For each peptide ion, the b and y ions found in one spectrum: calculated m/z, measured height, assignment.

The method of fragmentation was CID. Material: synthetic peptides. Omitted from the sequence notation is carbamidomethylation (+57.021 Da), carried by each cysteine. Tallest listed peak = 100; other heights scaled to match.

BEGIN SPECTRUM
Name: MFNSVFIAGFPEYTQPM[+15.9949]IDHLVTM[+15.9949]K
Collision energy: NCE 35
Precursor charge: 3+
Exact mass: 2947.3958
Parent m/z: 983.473
m/e;height;label
917.9393;100;y15(2+)
910.4492;32;b8
1114.5391;15;b10
967.4706;14;b9
579.2595;11;b5
1216.6064;10;y10
839.4120;9;b7
726.3279;6;b6
1328.1348;6;b23(2+)
804.8917;6;y13(2+)
608.8069;4;y10(2+)
972.5182;4;y8
393.1591;3;b3
560.2805;3;y9(2+)
869.4130;3;y14(2+)
1228.0767;3;b21(2+)
744.4073;3;y6
480.1911;3;b4
395.1959;2;y3
859.4342;2;y7
430.2207;2;y7(2+)
1732.8040;2;b15
723.3600;1;y12(2+)
1344.6650;1;y11
607.3484;1;y5
1401.6525;1;b24(2+)
1834.8713;1;y15
1445.7126;1;y12
494.2643;1;y4
294.1482;1;y2
1608.7760;1;y13
279.1162;1;b2
1211.5918;1;b11
1976.8921;1;b17
1503.6978;1;b13
1737.8186;1;y14
1829.8567;1;b16
1119.5537;1;y9
672.8361;1;y11(2+)
304.1778;1;y5(2+)
END SPECTRUM

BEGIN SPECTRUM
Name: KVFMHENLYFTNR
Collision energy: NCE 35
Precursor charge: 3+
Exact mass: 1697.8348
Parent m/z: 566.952
m/e;height;label
785.8772;100;y12(2+)
537.2780;77;y4
700.3413;61;y5
736.3430;57;y11(2+)
500.2577;29;b8(2+)
581.7893;27;b9(2+)
390.2096;18;y3
655.3235;16;b10(2+)
813.4254;15;y6
443.7156;14;b7(2+)
597.2885;14;y9(2+)
643.3384;13;b5
662.8088;11;y10(2+)
762.8688;10;b12(2+)
772.3810;10;b6
927.4683;8;y7
175.1190;8;y1
705.8474;7;b11(2+)
506.2795;7;b4
375.2391;6;b3
528.7591;6;y8(2+)
322.1729;6;b5(2+)
464.2378;5;y7(2+)
386.6942;5;b6(2+)
407.2163;5;y6(2+)
289.1619;4;y2
886.4240;4;b7
999.5081;4;b8
228.1707;4;b2
1056.5109;3;y8
269.1426;3;y4(2+)
350.6743;3;y5(2+)
1162.5714;1;b9
1193.5698;1;y9
1324.6102;1;y10
188.1232;1;b3(2+)
END SPECTRUM

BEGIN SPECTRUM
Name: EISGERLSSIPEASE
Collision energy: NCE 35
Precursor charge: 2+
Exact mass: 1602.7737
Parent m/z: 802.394
m/e;height;label
1072.5634;100;b10
532.2249;84;y5
728.8676;6;b14(2+)
959.4792;5;b9
872.4472;5;b8
685.3515;5;b13(2+)
645.3090;5;y6
785.4152;3;b7
672.3311;3;b6
732.3410;2;y7
1369.6958;2;b13
1298.6587;2;b12
681.3308;1;y13(2+)
306.1296;1;y3
585.3117;1;b11(2+)
819.3730;1;y8
1361.6543;1;y13
932.4571;1;y9
649.8329;1;b12(2+)
1088.5582;1;y10
1169.6161;1;b11
1274.6223;1;y12
235.0925;1;y2
435.1722;1;y4
516.2300;1;b5
637.8148;1;y12(2+)
243.1339;1;b2
480.2433;1;b9(2+)
1217.6008;1;y11
536.7853;1;b10(2+)
1456.7278;1;b14
609.3041;1;y11(2+)
330.1660;1;b3
387.1874;1;b4
1474.7384;1;y14
END SPECTRUM

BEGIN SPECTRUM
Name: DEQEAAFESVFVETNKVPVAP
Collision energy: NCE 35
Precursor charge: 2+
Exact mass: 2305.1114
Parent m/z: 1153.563
m/e;height;label
1096.0314;100;b20(2+)
1096.0496;100;y20(2+)
1923.8971;58;b17
1060.5128;31;b19(2+)
962.4521;24;b17(2+)
383.2289;23;y4
954.5255;10;y9
1352.6005;9;b12
1200.6624;6;y11
1253.5321;5;b11
920.3632;5;b8
1106.4636;5;b10
1053.5939;4;y10
825.4828;3;y8
1481.6431;3;b13
1386.7627;3;y13
912.9180;3;b16(2+)
1007.3953;3;b9
644.2522;3;b6
791.3206;3;b7
1031.5282;2;y19(2+)
573.2151;2;b5
724.4352;2;y7
1824.8286;2;b16
1515.8053;2;y14
482.2973;2;y5
610.3923;2;y6
1582.6908;1;b14
967.4989;1;y18(2+)
1696.7336;1;b15
1299.7307;1;y12
502.1780;1;b4
867.4590;1;y16(2+)
1662.8738;1;y15
831.9405;1;y15(2+)
373.1354;1;b3
1733.9109;1;y16
527.3006;1;y10(2+)
1804.9480;1;y17
758.4063;1;y14(2+)
650.3690;1;y12(2+)
1933.9906;1;y18
END SPECTRUM

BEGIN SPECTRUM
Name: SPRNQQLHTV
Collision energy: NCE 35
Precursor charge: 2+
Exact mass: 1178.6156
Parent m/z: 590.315
m/e;height;label
531.7756;100;b9(2+)
481.2518;99;b8(2+)
824.4373;55;b7
356.1803;15;b6(2+)
356.1928;15;y3
711.3533;12;b6
961.4962;8;b8
469.2769;5;y4
583.2947;5;b5
498.2727;4;y8(2+)
219.1339;3;y2
839.4370;2;y7
341.1932;2;b3
455.2361;1;b4
725.3940;1;y6
292.1510;1;b5(2+)
412.7223;1;b7(2+)
420.2221;1;y7(2+)
299.1714;1;y5(2+)
546.7991;1;y9(2+)
995.5381;1;y8
END SPECTRUM

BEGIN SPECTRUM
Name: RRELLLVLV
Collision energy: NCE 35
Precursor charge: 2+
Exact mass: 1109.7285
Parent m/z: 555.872
m/e;height;label
497.3320;100;b8(2+)
440.7900;75;b7(2+)
391.2558;29;b6(2+)
442.2521;11;b3
880.5727;8;b7
313.2095;7;b2
477.8210;7;y8(2+)
443.3228;6;y4
231.1703;6;y2
781.5043;4;b6
334.7137;3;b5(2+)
330.2387;3;y3
668.4202;2;b5
993.6567;2;b8
798.5335;1;y7
669.4909;1;y6
954.6346;1;y8
END SPECTRUM